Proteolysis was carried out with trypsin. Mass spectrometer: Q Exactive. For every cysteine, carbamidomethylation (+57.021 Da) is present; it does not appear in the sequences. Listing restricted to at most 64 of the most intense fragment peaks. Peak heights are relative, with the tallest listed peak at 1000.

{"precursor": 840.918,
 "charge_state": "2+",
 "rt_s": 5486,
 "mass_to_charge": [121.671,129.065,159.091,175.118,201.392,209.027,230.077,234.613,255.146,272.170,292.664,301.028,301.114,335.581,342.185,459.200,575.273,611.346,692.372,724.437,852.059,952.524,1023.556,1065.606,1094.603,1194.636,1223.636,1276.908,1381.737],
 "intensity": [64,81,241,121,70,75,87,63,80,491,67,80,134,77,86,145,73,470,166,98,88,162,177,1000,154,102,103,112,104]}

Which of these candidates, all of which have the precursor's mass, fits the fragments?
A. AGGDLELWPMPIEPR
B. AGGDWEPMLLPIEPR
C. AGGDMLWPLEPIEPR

B = AGGDWEPMLLPIEPR. Looking at matched b and y ions, we get 5 for A, 8 for B and 5 for C.

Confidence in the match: near certain
Peak labels:
mz,ion
129.065,b2
159.091,immonium W
175.118,y1
230.077,int. GGD
255.146,y2-NH3
272.170,y2
301.114,b4
342.185,int. PML
611.346,y5
724.437,y6
1065.606,y9
1194.636,y10
Another precursor seems to contribute: AGTGGDEAALFAGELFR, charge 2, m/z 841.41; its peaks: y6 692.372, y8 952.524, y9 1023.556, y11 1223.636